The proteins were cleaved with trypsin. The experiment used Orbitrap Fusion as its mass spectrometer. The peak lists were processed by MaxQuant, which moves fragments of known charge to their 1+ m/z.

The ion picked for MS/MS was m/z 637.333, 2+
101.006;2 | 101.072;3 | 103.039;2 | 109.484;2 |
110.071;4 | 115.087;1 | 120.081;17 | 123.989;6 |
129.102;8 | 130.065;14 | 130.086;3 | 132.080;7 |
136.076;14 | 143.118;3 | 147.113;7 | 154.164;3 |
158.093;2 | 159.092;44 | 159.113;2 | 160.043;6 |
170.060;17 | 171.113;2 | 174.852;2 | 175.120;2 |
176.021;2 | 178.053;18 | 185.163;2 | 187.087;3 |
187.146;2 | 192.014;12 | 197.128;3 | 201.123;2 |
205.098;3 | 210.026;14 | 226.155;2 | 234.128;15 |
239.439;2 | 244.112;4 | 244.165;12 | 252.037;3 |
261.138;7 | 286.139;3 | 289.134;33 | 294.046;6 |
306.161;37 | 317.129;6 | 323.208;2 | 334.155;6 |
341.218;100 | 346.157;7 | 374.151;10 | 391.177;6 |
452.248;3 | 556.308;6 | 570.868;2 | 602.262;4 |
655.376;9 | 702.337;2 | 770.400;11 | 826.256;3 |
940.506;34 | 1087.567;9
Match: WFGLDVSQPPK
Posterior probability: 99%
Modified residues: none
Chemical formula: C61H88N14O16
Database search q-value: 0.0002
Neutral mass: 1272.651 Da
Peak labels: 101.072 [Q immonium] | 120.081 [F immonium] | 129.102 [y1-18] | 130.086 [y1-17] | 143.118 [GL-28 internal] | 147.113 [y1] | 159.092 [W immonium] | 171.113 [GL internal] | 205.098 [FG internal] | 226.155 [y2-18] | 244.165 [y2] | 286.139 [GLD internal] | 306.161 [a2] | 323.208 [y3-18] | 334.155 [b2] | 341.218 [y3] | 391.177 [b3] | 452.248 [y4-17] | 556.308 [y5] | 655.376 [y6] | 770.400 [y7] | 940.506 [y9] | 1087.567 [y10]